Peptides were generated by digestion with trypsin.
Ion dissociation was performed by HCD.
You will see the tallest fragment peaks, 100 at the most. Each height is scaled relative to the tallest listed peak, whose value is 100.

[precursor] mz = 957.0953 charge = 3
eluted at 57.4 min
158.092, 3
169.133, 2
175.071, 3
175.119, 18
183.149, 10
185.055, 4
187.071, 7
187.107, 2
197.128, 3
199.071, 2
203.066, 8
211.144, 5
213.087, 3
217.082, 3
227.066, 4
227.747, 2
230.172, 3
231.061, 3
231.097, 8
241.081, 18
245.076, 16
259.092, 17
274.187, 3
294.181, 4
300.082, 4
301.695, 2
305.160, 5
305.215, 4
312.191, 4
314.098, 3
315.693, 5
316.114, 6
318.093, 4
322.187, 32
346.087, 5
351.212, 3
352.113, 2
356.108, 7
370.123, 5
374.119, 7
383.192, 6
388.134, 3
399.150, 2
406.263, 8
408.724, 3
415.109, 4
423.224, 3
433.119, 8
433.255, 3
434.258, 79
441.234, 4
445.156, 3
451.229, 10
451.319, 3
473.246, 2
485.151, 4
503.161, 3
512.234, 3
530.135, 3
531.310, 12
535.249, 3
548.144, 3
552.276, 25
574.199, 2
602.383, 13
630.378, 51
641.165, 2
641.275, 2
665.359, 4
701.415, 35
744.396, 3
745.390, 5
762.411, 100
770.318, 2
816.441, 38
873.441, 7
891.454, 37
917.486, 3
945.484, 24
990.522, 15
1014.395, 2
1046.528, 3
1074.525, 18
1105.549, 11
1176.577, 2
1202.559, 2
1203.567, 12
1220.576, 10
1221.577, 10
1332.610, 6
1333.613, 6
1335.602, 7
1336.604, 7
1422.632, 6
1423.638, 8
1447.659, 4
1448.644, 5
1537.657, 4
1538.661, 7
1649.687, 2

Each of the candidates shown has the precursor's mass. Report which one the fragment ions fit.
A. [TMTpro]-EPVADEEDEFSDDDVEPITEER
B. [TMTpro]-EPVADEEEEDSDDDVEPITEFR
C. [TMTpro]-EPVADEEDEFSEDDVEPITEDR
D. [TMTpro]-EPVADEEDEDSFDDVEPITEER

Result: B, [TMTpro]-EPVADEEEEDSDDDVEPITEFR. Matches (b and y ions) = 11 for A, 23 for B, 8 for C and 11 for D.

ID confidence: high, 99%
Labelled peaks: 762.411 y6, 434.258 b1, 630.378 b3, 816.441 b5, 891.454 y7, 701.415 b4, 322.187 y2, 552.276 y4, 945.484 b6, 1074.525 b7, 175.119 y1, 241.081 EE-H2O internal, 259.092 EE internal, 245.076 DE internal, 990.522 y8, 602.383 a3, 1203.567 b8, 531.310 b2, 1105.549 y9, 451.229 y3, 1221.577 y10 isotope, 183.149 PI-CO internal, 1220.576 y10, 203.066 DS internal, 1423.638 y12 isotope, 231.097 TE internal, 433.119 DSDD internal, 406.263 a1, 1538.661 y13 isotope, 356.108 DEE-H2O internal, 374.119 DEE internal, 1336.604 y11 isotope, 1335.602 y11, 187.071 AD internal, 873.441 y7-H2O, 316.114 ADE internal, 1333.613 b9 isotope, 383.192 PVAD internal, 1422.632 y12, 1332.610 b9, 305.160 y2-NH3, 745.390 y6-NH3, 211.144 PI internal, 346.087 DDD internal, 370.123 EEE-H2O internal, 318.093 DSD internal, 305.215 whole tag, 1537.657 y13, 294.181 PIT-H2O internal, 441.234 EPIT internal, 300.082 DSD-H2O internal, 312.191 PIT internal, 227.066 DE-H2O internal, 185.055 DS-H2O internal, 665.359 y5, 231.061 DD internal, 217.082 DE-CO internal, 158.092 y1-NH3, 175.071 DS-CO internal, 445.156 ADEE internal, 917.486 a6, 197.128 PV internal, 503.161 DEEE internal, 213.087 TE-H2O internal, 535.249 y4-NH3, 1046.528 a7, 744.396 y6-H2O, 512.234 PVADE internal, 388.134 EEE internal, 641.275 PVADEE internal, 1649.687 b12, 1202.559 y10-H2O, 169.133 PV-CO internal